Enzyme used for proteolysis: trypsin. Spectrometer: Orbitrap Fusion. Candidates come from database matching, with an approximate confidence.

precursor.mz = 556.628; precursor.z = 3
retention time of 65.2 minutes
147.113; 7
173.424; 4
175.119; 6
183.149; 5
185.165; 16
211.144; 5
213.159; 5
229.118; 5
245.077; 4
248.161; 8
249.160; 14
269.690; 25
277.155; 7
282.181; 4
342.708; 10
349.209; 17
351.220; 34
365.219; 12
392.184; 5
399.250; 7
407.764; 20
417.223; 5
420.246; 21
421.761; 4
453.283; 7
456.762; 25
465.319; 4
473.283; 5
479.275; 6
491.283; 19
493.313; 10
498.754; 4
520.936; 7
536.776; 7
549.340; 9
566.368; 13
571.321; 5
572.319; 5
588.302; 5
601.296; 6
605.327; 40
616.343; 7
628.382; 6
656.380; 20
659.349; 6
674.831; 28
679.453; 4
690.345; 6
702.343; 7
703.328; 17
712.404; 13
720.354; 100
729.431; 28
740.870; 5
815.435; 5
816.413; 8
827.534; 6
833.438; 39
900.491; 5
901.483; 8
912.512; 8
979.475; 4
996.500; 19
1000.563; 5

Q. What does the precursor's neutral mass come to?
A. Neutral mass = 3 × (m/z − 1.00728) = 1666.862 Da.

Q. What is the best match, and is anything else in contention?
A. [Acetyl]-M[Oxidation]KQLIYLDNAATTK - 90% / M[Oxidation]K[Acetyl]QLIYLDNAATTK - 10%

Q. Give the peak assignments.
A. y1 (147.113), int(LD) (229.118), y2 (248.161), int(IY-CO) (249.160), int(IY) (277.155), y3 (349.209), int(YLD) (392.184), y8++ (417.223), y4 (420.246), y5 (491.283), y9++ (498.754), y6-NH3 (588.302), y6 (605.327), y7-H2O (702.343), y7-NH3 (703.328), y7 (720.354), y8-NH3 (816.413), y8 (833.438), y9-NH3 (979.475), y9 (996.500)

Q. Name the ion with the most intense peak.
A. m/z 720.354 corresponds to y7, i.e. the last 7 residues (DNAATTK), charge 1+.